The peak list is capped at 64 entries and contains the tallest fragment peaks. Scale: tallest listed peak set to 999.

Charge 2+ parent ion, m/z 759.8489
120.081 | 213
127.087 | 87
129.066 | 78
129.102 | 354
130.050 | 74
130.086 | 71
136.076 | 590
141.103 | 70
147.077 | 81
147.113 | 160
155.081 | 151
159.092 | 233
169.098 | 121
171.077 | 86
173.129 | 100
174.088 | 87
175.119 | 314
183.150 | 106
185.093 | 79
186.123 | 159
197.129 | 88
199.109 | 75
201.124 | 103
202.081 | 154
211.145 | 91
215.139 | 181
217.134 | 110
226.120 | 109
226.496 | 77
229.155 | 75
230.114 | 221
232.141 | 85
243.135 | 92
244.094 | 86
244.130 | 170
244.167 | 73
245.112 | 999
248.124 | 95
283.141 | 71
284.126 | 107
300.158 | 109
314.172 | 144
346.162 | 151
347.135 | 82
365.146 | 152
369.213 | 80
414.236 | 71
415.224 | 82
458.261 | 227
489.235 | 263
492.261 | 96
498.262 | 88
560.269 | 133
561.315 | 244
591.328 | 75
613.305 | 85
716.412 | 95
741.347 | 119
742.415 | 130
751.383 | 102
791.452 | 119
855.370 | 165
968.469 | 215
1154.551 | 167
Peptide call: NSYWINQDSTYK - almost certain, 99%
Elemental formula: C68H95N17O23; Calculated monoisotopic mass: 1517.6787 Da; Precursor error: +3.0 ppm; Share of listed intensity explained: 28%; Cleavages seen: 7 of 11; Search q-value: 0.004; Neutral mass: 1517.683 Da; Cleavage: one end was not made by the enzyme
Marked peaks: 129.102 y1-H2O; 130.086 y1-NH3; 136.076 imm. Y; 147.113 y1; 159.092 imm. W; 174.088 a2; 202.081 b2; 347.135 b3-H2O; 365.146 b3; 498.262 y4; 741.347 y6; 855.370 y7; 968.469 y8; 1154.551 y9

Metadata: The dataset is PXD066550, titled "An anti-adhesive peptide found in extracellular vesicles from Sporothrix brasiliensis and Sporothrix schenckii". The sample was prepared from Sporothrix sp. The digestion used trypsin. Recorded with HCD fragmentation (instrument: Orbitrap Exploris 480).